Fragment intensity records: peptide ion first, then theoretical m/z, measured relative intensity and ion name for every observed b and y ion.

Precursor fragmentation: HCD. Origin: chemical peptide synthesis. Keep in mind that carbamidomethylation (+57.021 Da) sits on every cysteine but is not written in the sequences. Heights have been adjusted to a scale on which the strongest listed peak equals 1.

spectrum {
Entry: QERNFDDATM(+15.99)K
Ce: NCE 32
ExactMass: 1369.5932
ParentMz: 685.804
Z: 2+
147.113   0.29 <y(1)>
258.108   0.02 <b(2)>
294.148   0.39 <y(2)>
395.196   0.17 <y(3)>
414.210   0.04 <b(3)>
453.191   0.14 <b(7) 2+>
466.233   0.30 <y(4)>
488.710   0.11 <b(8) 2+>
528.253   0.04 <b(4)>
539.233   0.13 <b(9) 2+>
557.253   0.01 <y(9) 2+>
581.260   0.20 <y(5)>
612.751   0.02 <b(10) 2+>
621.775   0.02 <y(10) 2+>
675.321   0.07 <b(5)>
696.287   0.04 <y(6)>
790.348   0.55 <b(6)>
843.355   0.01 <y(7)>
905.375   1.00 <b(7)>
976.412   0.37 <b(8)>
1077.460   0.43 <b(9)>
1224.495   0.13 <b(10)>
}

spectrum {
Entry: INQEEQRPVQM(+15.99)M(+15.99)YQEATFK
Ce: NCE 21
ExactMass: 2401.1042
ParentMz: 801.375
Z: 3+
147.113   0.06 <y(1)>
228.134   0.84 <b(2)>
294.181   0.10 <y(2)>
356.193   0.48 <b(3)>
395.229   0.08 <y(3)>
443.719   0.01 <y(7) 2+>
449.723   0.06 <b(7) 2+>
466.266   0.07 <y(4)>
485.235   0.29 <b(4)>
498.249   0.01 <b(8) 2+>
517.237   0.02 <y(8) 2+>
547.783   0.10 <b(9) 2+>
590.754   0.12 <y(9) 2+>
595.309   0.07 <y(5)>
611.812   0.13 <b(10) 2+>
614.278   0.15 <b(5)>
654.784   0.32 <y(10) 2+>
685.330   0.10 <b(11) 2+>
704.318   0.04 <y(11) 2+>
723.367   0.10 <y(6)>
742.337   0.17 <b(6)>
752.844   0.52 <y(12) 2+>
758.848   0.08 <b(12) 2+>
830.895   0.55 <y(13) 2+>
840.379   0.04 <b(13) 2+>
886.430   0.20 <y(7)>
894.924   0.56 <y(14) 2+>
898.438   0.20 <b(7)>
904.409   0.03 <b(14) 2+>
959.445   0.87 <y(15) 2+>
968.930   0.04 <b(15) 2+>
1004.449   0.03 <b(16) 2+>
1023.967   1.00 <y(16) 2+>
1033.466   0.07 <y(8)>
1054.972   0.03 <b(17) 2+>
1087.996   0.98 <y(17) 2+>
1094.559   0.11 <b(9)>
1128.507   0.02 <b(18) 2+>
1145.017   0.25 <y(18) 2+>
1180.501   0.08 <y(9)>
1222.617   0.03 <b(10)>
1308.560   0.04 <y(10)>
1504.681   0.02 <y(12)>
}

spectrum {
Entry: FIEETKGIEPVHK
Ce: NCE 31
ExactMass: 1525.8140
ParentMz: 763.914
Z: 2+
147.113   0.16 <y(1)>
261.160   0.56 <b(2)>
284.172   0.85 <y(2)>
383.240   0.07 <y(3)>
390.202   0.33 <b(3)>
454.272   0.05 <y(8) 2+>
480.293   0.78 <y(4)>
504.795   0.10 <y(9) 2+>
519.245   0.22 <b(4)>
569.317   0.09 <y(10) 2+>
572.798   0.05 <b(10) 2+>
609.336   0.20 <y(5)>
620.293   0.18 <b(5)>
622.332   0.03 <b(11) 2+>
633.838   0.60 <y(11) 2+>
690.380   0.20 <y(12) 2+>
690.862   0.39 <b(12) 2+>
722.420   0.11 <y(6)>
748.388   0.12 <b(6)>
779.441   1.00 <y(7)>
805.409   0.15 <b(7)>
907.536   0.47 <y(8)>
918.493   0.18 <b(8)>
1008.584   0.45 <y(9)>
1047.536   0.34 <b(9)>
1137.626   0.28 <y(10)>
1243.657   0.49 <b(11)>
1266.669   0.61 <y(11)>
1380.716   0.09 <b(12)>
}

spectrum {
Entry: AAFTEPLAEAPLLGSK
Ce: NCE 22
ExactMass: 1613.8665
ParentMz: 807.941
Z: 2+
143.081   0.01 <b(2)>
147.113   0.01 <y(1)>
234.145   0.01 <y(2)>
290.150   0.05 <b(3)>
291.166   0.05 <y(3)>
391.198   0.08 <b(4)>
404.250   0.01 <y(4)>
517.334   0.01 <y(5)>
520.240   0.37 <b(5)>
548.324   0.14 <y(11) 2+>
612.845   0.04 <y(12) 2+>
614.387   0.09 <y(6)>
617.293   0.01 <b(6)>
663.369   0.04 <y(13) 2+>
685.424   0.09 <y(7)>
730.377   0.04 <b(7)>
736.903   0.10 <y(14) 2+>
772.422   0.01 <y(15) 2+>
801.414   0.06 <b(8)>
814.467   0.11 <y(8)>
885.504   0.08 <y(9)>
930.457   0.04 <b(9)>
998.588   0.03 <y(10)>
1001.494   0.04 <b(10)>
1095.641   1.00 <y(11)>
1211.631   0.01 <b(12)>
1224.683   0.07 <y(12)>
1324.715   0.02 <b(13)>
1325.731   0.05 <y(13)>
1381.736   0.01 <b(14)>
1468.768   0.01 <b(15)>
1472.800   0.01 <y(14)>
}

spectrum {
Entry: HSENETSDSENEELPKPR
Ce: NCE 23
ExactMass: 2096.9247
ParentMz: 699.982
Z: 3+
225.098   0.08 <b(2)>
249.163   0.07 <y(4) 2+>
272.172   0.09 <y(2)>
305.705   0.03 <y(5) 2+>
370.227   0.05 <y(6) 2+>
491.769   0.07 <y(8) 2+>
497.319   0.30 <y(4)>
597.226   0.05 <b(5)>
599.807   0.11 <y(10) 2+>
610.404   0.08 <y(5)>
680.250   0.14 <b(12) 2+>
698.274   0.02 <b(6)>
700.836   1.00 <y(12) 2+>
739.446   0.08 <y(6)>
744.771   0.09 <b(13) 2+>
751.360   0.02 <y(13) 2+>
801.314   0.06 <b(14) 2+>
872.903   0.02 <y(15) 2+>
900.333   0.09 <b(8)>
937.424   0.15 <y(16) 2+>
980.940   0.19 <y(17) 2+>
982.532   0.03 <y(8)>
987.365   0.03 <b(9)>
1116.408   0.05 <b(10)>
1488.536   0.04 <b(13)>
}

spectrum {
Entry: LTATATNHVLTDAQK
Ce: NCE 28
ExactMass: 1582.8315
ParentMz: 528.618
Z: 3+
147.113   0.09 <y(1)>
215.139   0.28 <b(2)>
275.171   0.02 <y(2)>
346.208   0.08 <y(3)>
456.251   0.04 <y(8) 2+>
461.235   0.02 <y(4)>
513.272   0.03 <y(9) 2+>
562.283   0.05 <y(5)>
563.796   0.08 <y(10) 2+>
599.315   0.20 <y(11) 2+>
649.839   0.29 <y(12) 2+>
675.367   0.11 <y(6)>
685.357   1.00 <y(13) 2+>
719.370   0.02 <b(14) 2+>
735.881   0.55 <y(14) 2+>
774.436   0.04 <y(7)>
810.410   0.02 <b(8)>
911.495   0.02 <y(8)>
1025.537   0.02 <y(9)>
}

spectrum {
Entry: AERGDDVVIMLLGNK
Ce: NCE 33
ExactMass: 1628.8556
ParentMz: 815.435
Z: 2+
147.113   0.85 <y(1)>
261.156   0.39 <y(2)>
318.177   0.64 <y(3)>
431.261   0.61 <y(4)>
478.246   0.33 <b(9) 2+>
529.237   0.25 <b(5)>
543.766   0.39 <b(10) 2+>
644.263   0.58 <b(6)>
675.386   0.45 <y(6)>
743.332   0.44 <b(7)>
842.400   1.00 <b(8)>
955.484   0.71 <b(9)>
1086.525   0.72 <b(10)>
1199.609   0.84 <b(11)>
1312.693   0.45 <b(12)>
}

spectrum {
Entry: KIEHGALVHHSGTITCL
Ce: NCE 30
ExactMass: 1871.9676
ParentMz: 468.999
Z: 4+
132.102   1.00 <y(1)>
242.186   0.03 <b(2)>
254.648   0.02 <b(4) 2+>
283.158   0.02 <b(5) 2+>
292.133   0.66 <y(2)>
318.677   0.07 <b(6) 2+>
329.191   0.01 <b(9) 3+>
371.229   0.05 <b(3)>
374.877   0.01 <b(10) 3+>
375.219   0.10 <b(7) 2+>
393.180   0.05 <y(3)>
403.888   0.02 <b(11) 3+>
413.217   0.01 <y(11) 3+>
422.895   0.08 <b(12) 3+>
424.753   0.06 <b(8) 2+>
436.896   0.01 <y(12) 3+>
456.577   0.67 <b(13) 3+>
493.283   0.06 <b(9) 2+>
494.272   0.09 <b(14) 3+>
508.288   0.07 <b(4)>
527.955   0.35 <b(15) 3+>
561.812   0.12 <b(10) 2+>
565.309   0.02 <b(5)>
581.298   0.04 <b(16) 3+>
605.328   0.08 <b(11) 2+>
607.312   0.02 <y(5)>
619.322   0.01 <y(11) 2+>
633.839   0.12 <b(12) 2+>
636.346   0.03 <b(6)>
684.363   0.87 <b(13) 2+>
740.905   0.38 <b(14) 2+>
749.430   0.04 <b(7)>
791.428   0.12 <b(15) 2+>
848.499   0.05 <b(8)>
985.558   0.05 <b(9)>
1122.617   0.01 <b(10)>
}

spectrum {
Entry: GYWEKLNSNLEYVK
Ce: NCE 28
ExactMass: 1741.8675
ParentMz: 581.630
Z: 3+
147.113   0.09 <y(1)>
221.092   0.17 <b(2)>
246.181   0.05 <y(2)>
407.171   0.03 <b(3)>
409.245   0.08 <y(3)>
426.727   0.01 <y(7) 2+>
536.214   0.02 <b(4)>
538.287   0.10 <y(4)>
540.290   0.03 <y(9) 2+>
604.338   0.24 <y(10) 2+>
651.371   0.10 <y(5)>
668.859   0.28 <y(11) 2+>
761.899   1.00 <y(12) 2+>
765.414   0.07 <y(6)>
777.393   0.01 <b(6)>
852.446   0.08 <y(7)>
891.436   0.01 <b(7)>
966.489   0.10 <y(8)>
978.468   0.01 <b(8)>
1079.573   0.11 <y(9)>
1092.511   0.01 <b(9)>
1207.668   0.03 <y(10)>
}